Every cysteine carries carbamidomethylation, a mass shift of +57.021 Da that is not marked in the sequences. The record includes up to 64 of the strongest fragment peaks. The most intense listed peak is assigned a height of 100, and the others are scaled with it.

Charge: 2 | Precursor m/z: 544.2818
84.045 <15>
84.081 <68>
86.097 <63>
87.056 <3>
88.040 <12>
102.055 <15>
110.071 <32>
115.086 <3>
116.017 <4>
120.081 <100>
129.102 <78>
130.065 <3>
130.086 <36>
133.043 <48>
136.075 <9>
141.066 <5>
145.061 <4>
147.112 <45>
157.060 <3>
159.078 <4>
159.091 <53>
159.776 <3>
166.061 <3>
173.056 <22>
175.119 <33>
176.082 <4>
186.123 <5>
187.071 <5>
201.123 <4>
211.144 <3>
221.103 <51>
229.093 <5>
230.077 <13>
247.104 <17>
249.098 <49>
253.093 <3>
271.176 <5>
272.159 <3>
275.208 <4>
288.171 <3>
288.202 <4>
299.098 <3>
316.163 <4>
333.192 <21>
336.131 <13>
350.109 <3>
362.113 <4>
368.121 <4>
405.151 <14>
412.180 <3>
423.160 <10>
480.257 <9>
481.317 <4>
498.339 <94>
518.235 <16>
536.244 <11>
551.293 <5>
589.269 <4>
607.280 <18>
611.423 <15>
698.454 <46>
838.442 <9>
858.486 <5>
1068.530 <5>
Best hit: DGGCSLPILR
ID confidence: secure
Modifications: only the fixed ones | Chemical formula: C45H78N14O15S | Theoretical neutral mass: 1086.5492 Da | Error: -0.1 ppm | Matched intensity: 32% | Cleavages seen: 7 of 9 | Source protein: Latent-transforming growth factor beta-binding protein 4 (LTBP4, Q8N2S1) | Residues: 415-424 | Protein's organism: Homo sapiens | Neutral mass: 1086.549 Da | Stretches of unproven order: D1-G2, P7-I8
Annotation: 86.097 (imm L/I), 88.040 (a1), 133.043 (imm C(cam)), 145.061 (a2), 173.056 (b2), 175.119 (y1), 230.077 (b3), 271.176 (y2-NH3), 288.202 (y2), 362.113 (GGCS internal), 481.317 (y4-NH3), 498.339 (y4), 611.423 (y5), 698.454 (y6), 858.486 (y7)

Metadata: The sample was sourced from Homo sapiens. Sample conditions: material: cerebrospinal fluid. The enzyme used for digestion was trypsin. The mass spectrometer used for acquisition was Q Exactive. Where isotope peaks gave a fragment's charge, it was converted to its singly charged m/z.